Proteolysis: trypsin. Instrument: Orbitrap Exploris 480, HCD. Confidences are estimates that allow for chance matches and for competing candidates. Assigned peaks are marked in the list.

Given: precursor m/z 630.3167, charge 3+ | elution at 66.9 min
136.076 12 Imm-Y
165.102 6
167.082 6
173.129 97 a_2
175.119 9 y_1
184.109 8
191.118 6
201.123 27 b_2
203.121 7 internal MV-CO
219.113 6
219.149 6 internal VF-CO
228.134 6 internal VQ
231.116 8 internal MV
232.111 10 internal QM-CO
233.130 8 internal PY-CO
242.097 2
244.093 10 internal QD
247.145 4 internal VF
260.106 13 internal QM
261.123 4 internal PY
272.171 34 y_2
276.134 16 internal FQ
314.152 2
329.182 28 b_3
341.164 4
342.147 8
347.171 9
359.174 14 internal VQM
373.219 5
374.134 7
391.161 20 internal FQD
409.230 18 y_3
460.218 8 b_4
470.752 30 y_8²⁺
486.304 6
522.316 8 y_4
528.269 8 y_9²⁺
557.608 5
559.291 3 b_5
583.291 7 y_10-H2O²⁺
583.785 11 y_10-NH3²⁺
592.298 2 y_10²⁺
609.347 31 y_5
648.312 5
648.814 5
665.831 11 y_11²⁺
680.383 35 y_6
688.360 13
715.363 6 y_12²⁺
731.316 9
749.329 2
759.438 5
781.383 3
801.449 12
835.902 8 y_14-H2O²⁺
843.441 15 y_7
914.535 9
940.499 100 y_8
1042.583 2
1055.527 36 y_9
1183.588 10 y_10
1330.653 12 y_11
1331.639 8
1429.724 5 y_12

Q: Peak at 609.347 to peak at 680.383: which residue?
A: The spacing comes out at 71.036. That corresponds to alanine (A), residue mass 71.037.

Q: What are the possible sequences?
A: TVQMVFQDPYASLHPR
Estimated probability: 99%
Likely interfering peptide: AFQIISDIPTR, 2+, precursor 630.85. Ions: b_2 = 219.113; b_3 = 347.171; y_3 = 373.219; y_4 = 486.304; y_6 = 688.360; y_7 = 801.449; y_8 = 914.535; y_9 = 1042.583